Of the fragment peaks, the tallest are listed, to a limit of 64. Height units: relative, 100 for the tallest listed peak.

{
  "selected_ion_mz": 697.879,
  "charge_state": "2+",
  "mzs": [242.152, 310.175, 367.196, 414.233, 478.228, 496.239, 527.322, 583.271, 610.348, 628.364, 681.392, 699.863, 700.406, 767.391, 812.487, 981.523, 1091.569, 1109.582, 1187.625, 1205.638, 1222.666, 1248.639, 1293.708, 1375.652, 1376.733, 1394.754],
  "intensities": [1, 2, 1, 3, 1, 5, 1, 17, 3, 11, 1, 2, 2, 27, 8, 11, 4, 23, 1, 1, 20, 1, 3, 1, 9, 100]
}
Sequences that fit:
1. TAIQK[+86.0368]AISEGYK (good)
Monoisotopic mass: 1393.7453 Da
Explained intensity: 94%
Bond coverage: 10 of 11
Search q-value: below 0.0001
Protein: Cytidine deaminase (Cda, P56389)
Location: 69-80
Residues whose order the peaks leave open: A6-I7
Peaks accounted for: {"242.152": "int IQ", "310.175": "y2", "367.196": "y3", "414.233": "b4", "478.228": "y4-H2O", "496.239": "y4", "583.271": "y5", "610.348": "b5-H2O", "628.364": "b5", "681.392": "b6-H2O", "767.391": "y7", "812.487": "b7", "981.523": "y8", "1091.569": "y9-H2O", "1109.582": "y9", "1205.638": "y10-NH3", "1222.666": "y10", "1248.639": "b11", "1293.708": "y11", "1394.754": "precursor"}

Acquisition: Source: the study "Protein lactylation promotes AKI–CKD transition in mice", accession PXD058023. This one is from Mus musculus. The sample: material: kidney. The sample was digested using trypsin. Mass spectrometer used: timsTOF Pro. Note that fragments of known charge are reported as if singly charged.